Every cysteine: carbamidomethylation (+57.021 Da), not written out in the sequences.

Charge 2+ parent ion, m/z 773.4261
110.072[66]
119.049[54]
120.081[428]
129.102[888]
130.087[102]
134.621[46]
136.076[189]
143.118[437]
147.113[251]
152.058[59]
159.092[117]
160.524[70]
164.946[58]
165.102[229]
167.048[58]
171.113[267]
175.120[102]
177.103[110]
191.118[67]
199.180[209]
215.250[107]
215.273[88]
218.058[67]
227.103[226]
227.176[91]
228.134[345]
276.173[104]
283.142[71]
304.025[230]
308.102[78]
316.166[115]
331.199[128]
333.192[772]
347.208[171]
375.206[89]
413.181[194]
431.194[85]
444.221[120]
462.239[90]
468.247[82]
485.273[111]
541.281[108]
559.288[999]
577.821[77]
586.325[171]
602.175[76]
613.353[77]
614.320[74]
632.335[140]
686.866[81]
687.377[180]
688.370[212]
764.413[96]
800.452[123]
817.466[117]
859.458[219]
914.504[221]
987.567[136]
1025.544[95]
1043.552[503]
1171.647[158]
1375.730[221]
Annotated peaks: 147.113 y1, 333.192 y2, 462.239 y3, 559.288 y4, 687.377 y5, 800.452 y6, 914.504 y7, 1043.552 y8, 1171.647 y9, 586.325 y9++, 1375.730 y11, 688.370 y11++, 171.113 b2, 228.134 b3, 375.206 b4, 632.335 b6, 859.458 b8, 987.567 b9, 129.102 y1-H2O, 130.087 y1-NH3, 316.166 y2-NH3, 444.221 y3-H2O, 541.281 y4-H2O, 1025.544 y8-H2O, 577.821 y9-NH3++, 614.320 b6-H2O, 485.273 b9-H2O++, 143.118 a2, 347.208 a4, 764.413 precursor-H2O++, 227.103 int(PE), 276.173 int(FK), 413.181 int(PEW), 120.081 immonium F, 159.092 immonium W
Sequence: AVGFKENLKPEWK
Assignment confidence: confident, 99%
Modified residues: none
Molecular formula: C73H112N18O19
Bonds covered: 11 of 12
Residues the ladder does not order: A1-V2

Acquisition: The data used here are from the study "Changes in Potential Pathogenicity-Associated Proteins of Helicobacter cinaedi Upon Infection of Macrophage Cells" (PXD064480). Taxonomy: Helicobacter cinaedi CCUG 18818 = ATCC BAA-847. The sample: strain: ATCC BAA-847. The digestion used trypsin. Acquisition instrument: Q Exactive HF.